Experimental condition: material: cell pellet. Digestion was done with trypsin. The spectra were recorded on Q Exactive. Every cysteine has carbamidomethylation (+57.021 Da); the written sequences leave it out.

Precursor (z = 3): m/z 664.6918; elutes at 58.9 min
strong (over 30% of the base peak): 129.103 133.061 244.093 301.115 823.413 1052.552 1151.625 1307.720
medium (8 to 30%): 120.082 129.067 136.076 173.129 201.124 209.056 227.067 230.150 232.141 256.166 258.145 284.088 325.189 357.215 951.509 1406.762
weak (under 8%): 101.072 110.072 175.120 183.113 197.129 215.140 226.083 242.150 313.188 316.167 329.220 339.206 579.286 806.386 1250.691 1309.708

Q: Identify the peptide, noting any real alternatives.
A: DQGALTVGVVTKPFAFEGR [99%]

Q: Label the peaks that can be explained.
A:
* 101.072 = immonium Q
* 120.082 = immonium F
* 129.067 = internal GA
* 173.129 = internal TV-CO
* 175.120 = y1
* 183.113 = internal TV-H2O
* 197.129 = internal LT-H2O
* 201.124 = internal TV
* 215.140 = internal LT
* 226.083 = b2-H2O
* 227.067 = b2-NH3
* 230.150 = internal TK
* 232.141 = y2
* 242.150 = internal GAL
* 244.093 = b2
* 256.166 = internal VGV
* 258.145 = internal TVG
* 284.088 = b3-NH3
* 301.115 = b3
* 316.167 = internal PFA
* 329.220 = internal VTK
* 357.215 = internal TVGV
* 579.286 = y5
* 806.386 = y7-NH3
* 823.413 = y7
* 951.509 = y8
* 1052.552 = y9
* 1151.625 = y10
* 1250.691 = y11
* 1307.720 = y12

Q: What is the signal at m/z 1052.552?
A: What appears at m/z 1052.552 is y9, namely the last 9 residues (TKPFAFEGR), charge 1+.